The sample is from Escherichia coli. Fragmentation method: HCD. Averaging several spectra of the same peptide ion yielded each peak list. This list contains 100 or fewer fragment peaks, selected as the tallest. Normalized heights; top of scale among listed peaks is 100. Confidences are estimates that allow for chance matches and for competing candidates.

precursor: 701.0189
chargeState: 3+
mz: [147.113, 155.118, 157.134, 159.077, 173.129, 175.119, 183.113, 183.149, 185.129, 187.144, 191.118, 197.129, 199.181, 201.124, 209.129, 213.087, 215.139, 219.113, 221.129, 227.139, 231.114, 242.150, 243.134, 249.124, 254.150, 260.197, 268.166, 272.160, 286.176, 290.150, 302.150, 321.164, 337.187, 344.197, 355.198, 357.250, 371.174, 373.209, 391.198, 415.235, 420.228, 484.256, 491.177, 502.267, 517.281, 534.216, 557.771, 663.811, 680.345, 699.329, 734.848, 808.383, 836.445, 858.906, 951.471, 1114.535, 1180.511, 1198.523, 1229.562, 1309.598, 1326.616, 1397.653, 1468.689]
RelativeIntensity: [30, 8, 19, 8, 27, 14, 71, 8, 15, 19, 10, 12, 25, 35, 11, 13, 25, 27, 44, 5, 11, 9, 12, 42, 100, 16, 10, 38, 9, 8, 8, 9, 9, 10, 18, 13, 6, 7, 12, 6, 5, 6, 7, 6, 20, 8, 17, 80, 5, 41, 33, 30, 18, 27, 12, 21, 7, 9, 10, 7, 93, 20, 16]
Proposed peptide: LSALTFAAPDYDRYPC[+57.0215]LK, 0.99
Formula: C96H145N23O28S; From protein: 1-deoxy-D-xylulose 5-phosphate reductoisomerase (dxr, P45568); Position in protein: 302-319; Organism: Escherichia coli
Marked peaks: {"y1+": 147.11, "y2+": 260.20, "y3+": 420.23, "y4+": 517.28, "y5+": 680.35, "y6+": 836.45, "y7+": 951.47, "y8+": 1114.54, "y8++": 557.77, "y9+": 1229.56, "y10+": 1326.62, "y10++": 663.81, "y11+": 1397.65, "y11++": 699.33, "y12+": 1468.69, "y12++": 734.85, "y13++": 808.38, "y14++": 858.91, "b2+": 201.12, "b3+": 272.16, "y10-NH3+": 1309.60, "b2-H2O+": 183.11, "b3-H2O+": 254.15, "a2+": 173.13, "internal AL-CO": 157.13, "internal SA": 159.08, "internal AL": 185.13, "internal LT-CO": 187.14, "internal FA-CO": 191.12, "internal LT-H2O": 197.13, "internal PD": 213.09, "internal LT": 215.14, "internal FA": 219.11, "internal TF-CO": 221.13, "internal TF-H2O": 231.11, "internal TF": 249.12, "internal ALT-H2O": 268.17, "internal ALT": 286.18, "internal FAA": 290.15, "internal PC[+57.0215]L": 371.17, "internal SALT": 373.21, "internal TFAA": 391.20, "internal PDYD": 491.18}